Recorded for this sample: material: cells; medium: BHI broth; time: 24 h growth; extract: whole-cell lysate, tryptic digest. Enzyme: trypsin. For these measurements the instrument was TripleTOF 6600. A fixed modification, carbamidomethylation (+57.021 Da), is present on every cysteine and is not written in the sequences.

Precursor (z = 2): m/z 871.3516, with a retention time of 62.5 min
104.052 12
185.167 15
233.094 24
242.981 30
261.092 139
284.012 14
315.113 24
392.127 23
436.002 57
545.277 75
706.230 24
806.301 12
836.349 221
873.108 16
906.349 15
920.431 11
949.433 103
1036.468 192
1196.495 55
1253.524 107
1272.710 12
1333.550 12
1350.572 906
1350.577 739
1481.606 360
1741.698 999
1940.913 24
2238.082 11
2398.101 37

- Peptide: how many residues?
  Length: 15 residues.

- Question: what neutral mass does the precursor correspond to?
  Using (m/z − 1.00728) × 2, the mass is 1740.689 Da.

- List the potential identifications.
  MEMPGCSLCMGNQAR
Assignment confidence: 99%

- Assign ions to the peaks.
  104.052	immonium M
233.094	a2
261.092	b2
315.113	int PGC
392.127	b3
545.277	y5
706.230	b6
836.349	y7
906.349	b8
949.433	y8
1036.468	y9
1196.495	y10
1253.524	y11
1333.550	y12-NH3
1350.572	y12
1481.606	y13
1741.698	precursor

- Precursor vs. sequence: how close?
  The calculated m/z is 871.3510, so the error is +0.7 ppm.

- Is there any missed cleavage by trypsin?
  Count: 0.